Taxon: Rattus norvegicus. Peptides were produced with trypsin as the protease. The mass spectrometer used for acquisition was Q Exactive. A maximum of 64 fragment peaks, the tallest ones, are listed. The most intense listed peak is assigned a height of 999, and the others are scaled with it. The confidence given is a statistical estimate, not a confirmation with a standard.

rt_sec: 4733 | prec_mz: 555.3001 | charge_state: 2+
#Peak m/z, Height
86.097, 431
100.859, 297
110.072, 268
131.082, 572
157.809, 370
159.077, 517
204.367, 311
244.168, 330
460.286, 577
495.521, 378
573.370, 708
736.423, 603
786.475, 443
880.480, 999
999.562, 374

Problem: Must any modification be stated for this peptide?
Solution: None to report.

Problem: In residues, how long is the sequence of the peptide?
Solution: It contains 11 residues.

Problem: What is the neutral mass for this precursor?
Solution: (m/z − 1.00728) × 2 = 1108.586 Da.

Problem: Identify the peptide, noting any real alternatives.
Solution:
  ASAGSYIATIR (99%)

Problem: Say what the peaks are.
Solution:
m/z 86.097: imm. L/I
m/z 131.082: a2
m/z 159.077: b2
m/z 460.286: y4
m/z 573.370: y5
m/z 736.423: y6
m/z 880.480: y8

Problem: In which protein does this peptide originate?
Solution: Proteasome subunit beta type-8 (Psmb8, P28064), residues 92 to 102.

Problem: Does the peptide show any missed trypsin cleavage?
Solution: It has none.

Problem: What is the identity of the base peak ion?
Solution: It is y8 at m/z 880.480: the last 8 residues (GSYIATIR), charge 1+.